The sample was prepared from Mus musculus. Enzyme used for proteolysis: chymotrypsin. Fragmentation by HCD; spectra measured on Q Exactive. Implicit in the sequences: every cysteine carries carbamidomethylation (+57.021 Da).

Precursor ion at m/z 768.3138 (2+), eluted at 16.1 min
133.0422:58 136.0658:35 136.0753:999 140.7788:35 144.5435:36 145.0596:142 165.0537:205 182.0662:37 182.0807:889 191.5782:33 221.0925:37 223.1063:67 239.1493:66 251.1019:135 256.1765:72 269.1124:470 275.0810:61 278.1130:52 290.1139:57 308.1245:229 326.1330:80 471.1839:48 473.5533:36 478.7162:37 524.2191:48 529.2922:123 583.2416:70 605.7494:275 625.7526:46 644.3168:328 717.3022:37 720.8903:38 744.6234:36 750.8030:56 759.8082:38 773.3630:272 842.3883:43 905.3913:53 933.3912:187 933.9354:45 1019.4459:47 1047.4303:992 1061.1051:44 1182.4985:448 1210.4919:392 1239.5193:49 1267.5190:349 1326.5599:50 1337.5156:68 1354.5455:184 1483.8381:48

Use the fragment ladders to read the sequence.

The precursor ion at m/z 768.3138 carries charge 2+, so its neutral mass is 1534.613 Da.

The y-ion series, read from the C-terminus, with a start of 19.018 (water plus a proton):
y1 182.0807: +163.0629 = Y
y2 269.1124: +87.0317 = S
y3 326.1330: +57.0206 = G
End of the y ladder to MH+: 1209.49 = a stretch that the mass alone does not identify

With a proton (1.007) as the starting point, the b ladder from the N-terminus reads:
b2 256.1765: +255.1692 = a mass that would fit R + V
b4 529.2922: +273.1157 = a mass that would fit C(+57.02) + L/I, or S + W
b5 644.3168: +115.0246 = D
b6 773.3630: +129.0462 = E
b7 933.3912: +160.0282 = C(+57.02)
b8 1047.4303: +114.0391 = N
b9 1210.4919: +163.0616 = Y
b10 1267.5190: +57.0271 = G
b11 1354.5455: +87.0265 = S
From the final b ion to the whole peptide (MH+ minus water): 163.06 = Y

Putting the steps together: [255.1692 Da][273.1157 Da]DECNYGSY. This is not a full sequence.

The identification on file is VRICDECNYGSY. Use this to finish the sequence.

255.1692 Da is VR, whose residues add up to 255.170.
273.1157 Da is IC[Carbamidomethyl], whose residues add up to 273.115.
Whole peptide: calculated 1534.618 Da, measured 1534.613.

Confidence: confident
Matched peaks: y1+ 182.0807, y2+ 269.1124, y3+ 326.1330, b2+ 256.1765, b4+ 529.2922, b5+ 644.3168, b6+ 773.3630, b7+ 933.3912, b8+ 1047.4303, b8++ 524.2191, b9+ 1210.4919, b9++ 605.7494, b10+ 1267.5190, b11+ 1354.5455, y2-H2O+ 251.1019, y3-H2O+ 308.1245, y4-H2O+ 471.1839, b2-NH3+ 239.1493, b10-NH3++ 625.7526, b11-NH3+ 1337.5156, a7+ 905.3913, a9+ 1182.4985, a10+ 1239.5193, a11+ 1326.5599, precursor-NH3++ 759.8082, internal-GS 145.0596, internal-YG 221.0925, internal-CN 275.0810, internal-NY 278.1130, imm(C(cam)) 133.0422, imm(Y) 136.0753